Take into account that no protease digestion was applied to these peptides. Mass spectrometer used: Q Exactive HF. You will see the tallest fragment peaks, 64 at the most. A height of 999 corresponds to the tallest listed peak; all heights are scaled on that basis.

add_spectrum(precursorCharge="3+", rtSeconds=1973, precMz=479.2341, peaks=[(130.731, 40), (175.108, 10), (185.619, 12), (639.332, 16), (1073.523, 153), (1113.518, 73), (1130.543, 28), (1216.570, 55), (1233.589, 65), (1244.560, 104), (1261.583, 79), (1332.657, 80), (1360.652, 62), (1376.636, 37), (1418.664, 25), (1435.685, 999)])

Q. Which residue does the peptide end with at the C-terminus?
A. Glycine, i.e. G.

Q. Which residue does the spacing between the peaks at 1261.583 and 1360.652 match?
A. A gap of 99.069 fits valine (V), residue mass 99.068.

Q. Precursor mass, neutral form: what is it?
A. With 1.00728 as the proton mass, (m/z − 1.00728) × 3 = 1434.680 Da.

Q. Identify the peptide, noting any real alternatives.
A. RGRPGDRYDGMVG
Reliability: 99%

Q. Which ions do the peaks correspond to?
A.
mz,ion
175.108,y(2)+
185.619,b(3)++
639.332,b(6)+
1073.523,b(9)+
1113.518,b(10)-NH3+
1130.543,b(10)+
1233.589,a(11)+
1244.560,b(11)-NH3+
1261.583,b(11)+
1332.657,a(12)+
1360.652,b(12)+
1435.685,precursor+

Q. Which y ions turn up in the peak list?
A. y2.